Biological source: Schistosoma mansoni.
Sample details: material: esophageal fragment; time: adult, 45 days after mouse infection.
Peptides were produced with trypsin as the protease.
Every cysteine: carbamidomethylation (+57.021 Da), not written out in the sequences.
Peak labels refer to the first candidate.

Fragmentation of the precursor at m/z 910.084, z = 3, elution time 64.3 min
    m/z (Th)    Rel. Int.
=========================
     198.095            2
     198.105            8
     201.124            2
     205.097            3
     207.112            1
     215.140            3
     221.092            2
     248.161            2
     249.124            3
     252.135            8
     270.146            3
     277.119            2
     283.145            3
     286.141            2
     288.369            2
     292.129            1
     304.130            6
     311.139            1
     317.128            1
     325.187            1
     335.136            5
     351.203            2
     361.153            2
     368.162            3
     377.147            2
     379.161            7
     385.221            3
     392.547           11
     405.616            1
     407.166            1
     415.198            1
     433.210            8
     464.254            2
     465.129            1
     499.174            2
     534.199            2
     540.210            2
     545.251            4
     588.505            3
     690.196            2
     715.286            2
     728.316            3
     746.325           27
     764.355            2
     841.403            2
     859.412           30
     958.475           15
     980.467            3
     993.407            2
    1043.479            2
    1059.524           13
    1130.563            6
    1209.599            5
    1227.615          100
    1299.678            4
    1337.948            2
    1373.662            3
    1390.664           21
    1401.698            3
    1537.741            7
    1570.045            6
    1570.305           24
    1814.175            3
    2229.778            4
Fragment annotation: 248.16 is y2, 385.22 is y3, 545.25 is y4, 746.33 is y6, 859.41 is y7, 958.48 is y8, 1059.52 is y9, 1130.56 is y10, 1227.62 is y11, 1390.66 is y12, 1537.74 is y13, 379.16 is b4, 728.32 is y6-H2O, 841.40 is y7-H2O, 1209.60 is y11-H2O, 1373.66 is y12-NH3, 304.13 is b3-H2O, 361.15 is b4-H2O, 201.12 is internal TV, 205.10 is internal FG, 221.09 is internal GY, 252.14 is internal PAT-H2O, 270.15 is internal PAT, 283.15 is internal YF-CO, 286.14 is internal GLD, 292.13 is internal SFG, 311.14 is internal YF, 335.14 is internal NGY, 368.16 is internal GYF, 433.21 is internal FGLD, 499.17 is internal SNCH
Candidates, best first:
1. SSFGLDYSNGYFYPATVLSNCHTK 0.99
Formula: C123H174N30O39S
Intensity explained: 73%
Backbone bonds with an ion: 12 of 23
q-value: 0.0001
Protein: Putative succinate semialdehyde dehydrogenase (A0A3Q0KRE5)
Position in protein: 410-433